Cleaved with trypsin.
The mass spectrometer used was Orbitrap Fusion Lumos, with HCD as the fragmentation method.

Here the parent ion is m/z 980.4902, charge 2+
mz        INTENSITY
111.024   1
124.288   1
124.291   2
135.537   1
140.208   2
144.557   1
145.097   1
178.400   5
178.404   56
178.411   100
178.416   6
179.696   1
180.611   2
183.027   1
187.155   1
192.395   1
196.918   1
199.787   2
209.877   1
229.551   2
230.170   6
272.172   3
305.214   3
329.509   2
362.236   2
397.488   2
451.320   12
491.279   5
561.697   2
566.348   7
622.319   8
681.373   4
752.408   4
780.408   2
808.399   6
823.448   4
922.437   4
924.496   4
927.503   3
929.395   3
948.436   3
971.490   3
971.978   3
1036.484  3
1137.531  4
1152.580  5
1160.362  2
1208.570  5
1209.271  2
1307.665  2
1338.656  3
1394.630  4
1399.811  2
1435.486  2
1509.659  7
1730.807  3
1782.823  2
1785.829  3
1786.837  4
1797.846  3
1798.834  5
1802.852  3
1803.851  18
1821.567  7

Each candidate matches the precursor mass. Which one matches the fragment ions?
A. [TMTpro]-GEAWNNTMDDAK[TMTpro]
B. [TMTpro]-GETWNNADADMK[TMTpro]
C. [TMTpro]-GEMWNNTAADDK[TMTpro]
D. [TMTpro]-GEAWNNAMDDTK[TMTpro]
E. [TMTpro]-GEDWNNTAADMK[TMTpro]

C, sequence [TMTpro]-GEMWNNTAADDK[TMTpro].

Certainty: confident, 99%
Ion assignments: 305.21 = whole tag | 362.24 = b(1) | 451.32 = y(1) | 491.28 = b(2) | 566.35 = y(2) | 622.32 = b(3) | 681.37 = y(3) | 752.41 = y(4) | 780.41 = a(4) | 808.40 = b(4) | 823.45 = y(5) | 922.44 = b(5) | 924.50 = y(6) | 971.49 = precursor-18^2 | 971.98 = precursor-17^2 | 1036.48 = b(6) | 1137.53 = b(7) | 1152.58 = y(8) | 1208.57 = b(8) | 1338.66 = y(9) | 1394.63 = b(10) | 1509.66 = b(11)